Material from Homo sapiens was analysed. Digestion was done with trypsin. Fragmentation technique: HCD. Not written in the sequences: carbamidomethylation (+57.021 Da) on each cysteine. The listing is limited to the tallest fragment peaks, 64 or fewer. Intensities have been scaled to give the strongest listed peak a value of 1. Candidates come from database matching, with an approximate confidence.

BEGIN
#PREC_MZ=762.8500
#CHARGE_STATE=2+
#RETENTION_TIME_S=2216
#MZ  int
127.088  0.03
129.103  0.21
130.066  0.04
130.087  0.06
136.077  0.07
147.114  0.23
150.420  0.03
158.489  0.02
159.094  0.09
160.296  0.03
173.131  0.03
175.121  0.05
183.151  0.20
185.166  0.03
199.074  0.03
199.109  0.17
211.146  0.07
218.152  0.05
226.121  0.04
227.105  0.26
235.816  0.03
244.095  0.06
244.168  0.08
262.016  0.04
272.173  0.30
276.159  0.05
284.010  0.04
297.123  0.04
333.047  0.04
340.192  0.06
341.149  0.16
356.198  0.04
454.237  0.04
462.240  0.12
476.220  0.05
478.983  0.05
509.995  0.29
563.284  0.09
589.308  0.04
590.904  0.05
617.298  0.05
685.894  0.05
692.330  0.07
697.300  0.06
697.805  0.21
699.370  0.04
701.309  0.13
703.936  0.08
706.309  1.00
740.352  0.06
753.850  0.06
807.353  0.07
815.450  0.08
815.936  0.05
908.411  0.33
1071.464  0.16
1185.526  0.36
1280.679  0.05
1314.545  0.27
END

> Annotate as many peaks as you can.
* 147.114 = y1 +K
* 276.159 = y2 +Q[Deamidated]
* 462.240 = y3 +W
* 563.284 = y4 +T
* 692.330 = y5 +E
* 807.353 = y6 +D
* 908.411 = y7 +T
* 1071.464 = y8 +Y
* 1185.526 = y9 +N
* 1314.545 = y10 +E
* 706.309 = y11^2 +P
* 211.146 = b2 +LP
* 340.192 = b3 +E
* 454.237 = b4 +N
* 617.298 = b5 +Y
* 129.103 = y1-H2O
* 130.087 = y1-NH3
* 697.300 = y11-H2O^2
* 697.805 = y11-NH3^2
* 701.309 = b6-NH3
* 183.151 = a2
* 753.850 = precursor-H2O^2
* 199.109 = internal-PE-CO
* 227.105 = internal-PE
* 244.095 = internal-EN
* 341.149 = internal-PEN
* 136.077 = immonium Y
* 159.094 = immonium W

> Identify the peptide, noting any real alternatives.
* LPENYTDETWQ[Deamidated]K 0.99

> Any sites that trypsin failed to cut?
Missed cleavages: none.

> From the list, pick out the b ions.
b2, b3, b4 and b5.

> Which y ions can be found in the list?
y1, y2, y3, y4, y5, y6, y7, y8, y9, y10 and y11.

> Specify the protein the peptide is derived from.
Cullin-4B (CUL4B, Q13620), residues 208 to 219.